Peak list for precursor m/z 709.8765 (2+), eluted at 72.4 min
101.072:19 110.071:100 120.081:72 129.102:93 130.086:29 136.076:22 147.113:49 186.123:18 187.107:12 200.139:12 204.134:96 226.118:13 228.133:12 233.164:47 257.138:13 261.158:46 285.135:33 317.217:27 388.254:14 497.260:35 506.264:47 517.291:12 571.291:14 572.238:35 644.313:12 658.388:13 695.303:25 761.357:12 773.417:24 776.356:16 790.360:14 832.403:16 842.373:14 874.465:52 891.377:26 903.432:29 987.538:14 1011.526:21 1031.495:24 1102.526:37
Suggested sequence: IFFHTDAAQAIGK
Probability: 99%
Alternative assignments: none in contention
Calculated monoisotopic mass: 1417.7354 Da
Explained intensity: 81%
Backbone bonds with an ion: 11 of 12
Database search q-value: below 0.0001
Source protein: cysteine desulfurase (MEDL_41806, A0A8S3T4Y5)
Protein's organism: Mytilus edulis
Order not shown by the fragments: I1-F2
What each peak is: immonium Q = 101.072; immonium H = 110.071; immonium F = 120.081; y1-H2O = 129.102; y1-NH3 = 130.086; y1 = 147.113; y2-H2O = 186.123; y2-NH3 = 187.107; y2 = 204.134; a2 = 233.164; internal FH-CO = 257.138; b2 = 261.158; internal FH = 285.135; y3 = 317.217; y4 = 388.254; y10-H2O++ = 497.260; y10++ = 506.264; y11-NH3++ = 571.291; y7 = 658.388; b6 = 761.357; y8 = 773.417; b7 = 832.403; y9 = 874.465; b8 = 903.432; y10 = 1011.526; b9 = 1031.495; b10 = 1102.526

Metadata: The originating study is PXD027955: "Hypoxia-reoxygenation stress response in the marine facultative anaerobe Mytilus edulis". Taxon: Mytilus edulis. The sample: material: digestive gland mitochondria; extract: phosphoprotein enrichment; treatment: hypoxia-reoxygenation (10 min anoxia, 15 min reoxygenation). The digesting enzyme was trypsin. The experiment used Q Exactive as its mass spectrometer.